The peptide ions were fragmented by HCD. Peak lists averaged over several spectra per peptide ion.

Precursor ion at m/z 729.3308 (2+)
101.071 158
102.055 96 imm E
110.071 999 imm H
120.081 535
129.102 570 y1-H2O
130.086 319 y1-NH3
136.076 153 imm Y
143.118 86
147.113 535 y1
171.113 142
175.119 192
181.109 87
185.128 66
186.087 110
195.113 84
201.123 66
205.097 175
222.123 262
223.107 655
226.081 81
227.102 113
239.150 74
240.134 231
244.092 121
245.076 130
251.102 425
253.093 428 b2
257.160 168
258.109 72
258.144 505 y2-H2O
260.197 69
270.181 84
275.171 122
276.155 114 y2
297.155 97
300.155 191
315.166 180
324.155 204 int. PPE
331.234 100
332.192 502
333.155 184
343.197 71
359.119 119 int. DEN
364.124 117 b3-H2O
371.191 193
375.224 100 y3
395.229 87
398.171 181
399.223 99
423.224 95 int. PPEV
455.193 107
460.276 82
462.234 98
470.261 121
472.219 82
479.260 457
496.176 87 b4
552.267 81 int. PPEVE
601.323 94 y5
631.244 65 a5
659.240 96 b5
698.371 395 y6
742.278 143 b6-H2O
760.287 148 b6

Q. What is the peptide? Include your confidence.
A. HDENYTPPEVEK [0.99]

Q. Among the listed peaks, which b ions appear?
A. b2, b4, b5 and b6.

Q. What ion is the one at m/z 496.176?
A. What appears at m/z 496.176 is b4, namely the first 4 residues (HDEN), charge 1+.

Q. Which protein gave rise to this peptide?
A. Cytochrome c-type biogenesis protein CcmE (ccmE, P69490), residues 130 to 141.